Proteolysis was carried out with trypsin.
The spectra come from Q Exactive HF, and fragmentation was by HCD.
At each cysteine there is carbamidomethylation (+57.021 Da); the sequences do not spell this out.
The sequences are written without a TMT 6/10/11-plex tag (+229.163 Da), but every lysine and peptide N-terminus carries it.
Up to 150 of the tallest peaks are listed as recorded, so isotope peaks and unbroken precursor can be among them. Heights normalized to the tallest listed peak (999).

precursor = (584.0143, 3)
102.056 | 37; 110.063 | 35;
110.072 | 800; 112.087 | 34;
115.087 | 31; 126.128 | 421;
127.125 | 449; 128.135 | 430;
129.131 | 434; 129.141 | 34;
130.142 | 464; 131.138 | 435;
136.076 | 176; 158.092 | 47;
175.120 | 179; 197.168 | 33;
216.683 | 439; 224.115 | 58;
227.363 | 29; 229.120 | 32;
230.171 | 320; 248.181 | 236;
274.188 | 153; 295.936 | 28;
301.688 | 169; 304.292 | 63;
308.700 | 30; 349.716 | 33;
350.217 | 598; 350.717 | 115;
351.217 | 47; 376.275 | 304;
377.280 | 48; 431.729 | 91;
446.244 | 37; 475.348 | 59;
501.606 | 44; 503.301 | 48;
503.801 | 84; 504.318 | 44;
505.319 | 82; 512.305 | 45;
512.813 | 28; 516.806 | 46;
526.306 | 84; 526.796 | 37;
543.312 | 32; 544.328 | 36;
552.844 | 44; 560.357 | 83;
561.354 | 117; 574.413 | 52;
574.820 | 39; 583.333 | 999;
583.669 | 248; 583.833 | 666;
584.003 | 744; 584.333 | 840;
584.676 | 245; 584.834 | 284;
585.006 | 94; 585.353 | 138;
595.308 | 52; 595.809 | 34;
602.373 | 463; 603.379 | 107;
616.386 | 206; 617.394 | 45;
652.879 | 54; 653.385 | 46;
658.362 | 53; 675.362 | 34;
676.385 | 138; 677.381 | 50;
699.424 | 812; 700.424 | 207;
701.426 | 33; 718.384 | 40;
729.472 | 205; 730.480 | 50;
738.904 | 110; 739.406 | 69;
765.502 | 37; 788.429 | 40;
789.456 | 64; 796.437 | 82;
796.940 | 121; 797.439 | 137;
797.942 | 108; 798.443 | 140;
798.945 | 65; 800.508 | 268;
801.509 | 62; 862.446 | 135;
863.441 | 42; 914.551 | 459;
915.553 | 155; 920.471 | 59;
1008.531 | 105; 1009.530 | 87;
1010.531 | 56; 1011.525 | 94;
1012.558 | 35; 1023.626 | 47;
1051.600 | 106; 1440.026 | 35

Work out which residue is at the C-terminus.
Lysine (K)

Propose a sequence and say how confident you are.
ATTLIANHPPEK
Posterior probability: 99%

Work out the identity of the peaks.
376.275 y1; 505.319 y2; 602.373 y3; 301.688 y3^2; 699.424 y4; 350.217 y4^2; 503.301 b3; 616.386 b4; 729.472 b5; 800.508 b6; 914.551 b7; 1051.600 b8; 526.306 b8^2; 102.056 Imm-E; 110.072 Imm-H; 230.171 cleaved tag; 126.128 tag reporter; 127.125 tag reporter; 128.135 tag reporter; 129.131 tag reporter; 129.141 tag reporter; 130.142 tag reporter; 131.138 tag reporter; 350.717 y4^2 iso1; 351.217 y4^2 iso2; 377.280 y1 iso1; 603.379 y3 iso1; 617.394 b4 iso1; 700.424 y4 iso1; 701.426 y4 iso2; 730.480 b5 iso1; 801.509 b6 iso1; 915.553 b7 iso1

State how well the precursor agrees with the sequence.
Since the calculated m/z is 584.0136, the error works out to +1.1 ppm.

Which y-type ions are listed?
y1, y2, y3 and y4.